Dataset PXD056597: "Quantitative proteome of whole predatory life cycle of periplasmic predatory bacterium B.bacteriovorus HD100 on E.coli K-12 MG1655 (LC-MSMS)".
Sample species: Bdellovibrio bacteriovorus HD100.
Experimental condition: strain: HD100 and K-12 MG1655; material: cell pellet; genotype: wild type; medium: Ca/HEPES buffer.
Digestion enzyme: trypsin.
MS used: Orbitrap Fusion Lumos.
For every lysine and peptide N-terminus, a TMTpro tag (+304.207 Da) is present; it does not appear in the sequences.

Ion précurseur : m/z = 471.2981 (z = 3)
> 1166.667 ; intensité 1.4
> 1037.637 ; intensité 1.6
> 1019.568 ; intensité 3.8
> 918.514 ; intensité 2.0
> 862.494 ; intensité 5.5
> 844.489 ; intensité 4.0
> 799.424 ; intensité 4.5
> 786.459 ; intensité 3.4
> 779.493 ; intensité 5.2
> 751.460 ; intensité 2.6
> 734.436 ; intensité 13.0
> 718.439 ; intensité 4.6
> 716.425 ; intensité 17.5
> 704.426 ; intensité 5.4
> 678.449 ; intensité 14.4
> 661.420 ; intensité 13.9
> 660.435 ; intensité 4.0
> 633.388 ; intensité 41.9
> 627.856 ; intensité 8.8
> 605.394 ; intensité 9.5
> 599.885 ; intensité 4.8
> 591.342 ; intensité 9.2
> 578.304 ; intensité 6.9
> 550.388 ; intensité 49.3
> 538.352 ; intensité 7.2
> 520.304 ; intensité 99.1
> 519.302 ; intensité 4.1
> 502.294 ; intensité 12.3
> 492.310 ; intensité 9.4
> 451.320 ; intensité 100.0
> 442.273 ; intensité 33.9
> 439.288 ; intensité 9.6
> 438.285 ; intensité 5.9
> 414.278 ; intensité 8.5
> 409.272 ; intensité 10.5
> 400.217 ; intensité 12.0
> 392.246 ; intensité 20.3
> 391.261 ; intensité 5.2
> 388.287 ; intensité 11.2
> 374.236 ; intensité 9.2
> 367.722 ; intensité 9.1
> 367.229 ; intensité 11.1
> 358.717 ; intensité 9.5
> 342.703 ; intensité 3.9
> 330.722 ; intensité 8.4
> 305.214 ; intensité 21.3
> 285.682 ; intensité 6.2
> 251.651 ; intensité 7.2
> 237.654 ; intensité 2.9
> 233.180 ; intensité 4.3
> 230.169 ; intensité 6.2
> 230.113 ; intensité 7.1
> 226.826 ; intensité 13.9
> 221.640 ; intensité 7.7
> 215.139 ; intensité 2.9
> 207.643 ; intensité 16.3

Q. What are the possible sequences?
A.
1. SQLTQVK, probable

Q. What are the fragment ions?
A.
  215.139 internal LT
  230.113 internal TQ
  305.214 intact tag
  392.246 b1
  451.320 y1
  492.310 a2
  502.294 b2-H2O
  520.304 b2
  550.388 y2
  605.394 a3
  633.388 b3
  660.435 y3-H2O
  661.420 y3-NH3
  678.449 y3
  716.425 b4-H2O
  734.436 b4
  779.493 y4
  844.489 b5-H2O
  862.494 b5

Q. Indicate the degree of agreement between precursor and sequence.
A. Calc. m/z 471.2970, error +2.3 ppm.

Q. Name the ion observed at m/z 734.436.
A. m/z 734.436 is b4: the first 4 residues (SQLT), charge 1+.

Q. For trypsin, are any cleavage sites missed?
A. None were missed.

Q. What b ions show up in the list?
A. b1, b2, b3, b4 and b5.